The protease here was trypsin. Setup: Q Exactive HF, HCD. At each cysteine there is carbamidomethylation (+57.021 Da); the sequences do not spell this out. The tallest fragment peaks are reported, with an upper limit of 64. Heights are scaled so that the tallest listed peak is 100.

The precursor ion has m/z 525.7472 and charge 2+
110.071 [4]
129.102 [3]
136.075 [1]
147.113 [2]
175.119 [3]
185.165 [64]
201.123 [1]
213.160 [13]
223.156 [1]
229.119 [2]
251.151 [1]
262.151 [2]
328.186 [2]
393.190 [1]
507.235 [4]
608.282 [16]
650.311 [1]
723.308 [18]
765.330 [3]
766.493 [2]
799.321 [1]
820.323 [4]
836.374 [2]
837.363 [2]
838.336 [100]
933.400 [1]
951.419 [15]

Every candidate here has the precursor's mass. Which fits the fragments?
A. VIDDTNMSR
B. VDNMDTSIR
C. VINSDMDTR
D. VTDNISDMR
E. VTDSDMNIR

Option A. In terms of matched b and y ions, the counts are 10 for A, 2 for B, 4 for C, 3 for D and 3 for E.

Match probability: 99%
Interpreted peaks:
838.336,y(7)
185.165,a(2)
723.308,y(6)
608.282,y(5)
951.419,y(8)
213.160,b(2)
820.323,y(7)-H2O
507.235,y(4)
175.119,y(1)
262.151,y(2)
229.119,internal ID
328.186,b(3)
393.190,y(3)
933.400,y(8)-H2O
201.123,internal ID-CO